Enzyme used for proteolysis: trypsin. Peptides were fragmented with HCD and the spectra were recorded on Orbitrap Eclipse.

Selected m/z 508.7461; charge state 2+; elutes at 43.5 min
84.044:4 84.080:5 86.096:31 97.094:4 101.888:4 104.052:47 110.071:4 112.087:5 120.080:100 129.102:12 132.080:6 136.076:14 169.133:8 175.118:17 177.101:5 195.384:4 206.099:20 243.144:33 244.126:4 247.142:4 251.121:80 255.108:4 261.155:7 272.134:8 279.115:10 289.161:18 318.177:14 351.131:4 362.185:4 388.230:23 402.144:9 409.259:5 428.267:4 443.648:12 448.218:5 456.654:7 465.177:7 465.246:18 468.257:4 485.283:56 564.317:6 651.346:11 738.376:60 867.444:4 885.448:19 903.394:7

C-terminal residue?
Lysine [K].

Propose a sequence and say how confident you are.
MFSSVFGNK
Conf.: near certain, 99%

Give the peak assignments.
84.080 imm K-NH3, 104.052 imm M, 120.080 imm F, 129.102 y1-H2O, 243.144 y2-H2O, 244.126 y2-NH3, 247.142 int. VF, 251.121 a2, 261.155 y2, 279.115 b2, 318.177 y3, 448.218 y4-NH3, 465.246 y4, 564.317 y5, 651.346 y6, 738.376 y7, 867.444 y8-H2O, 885.448 y8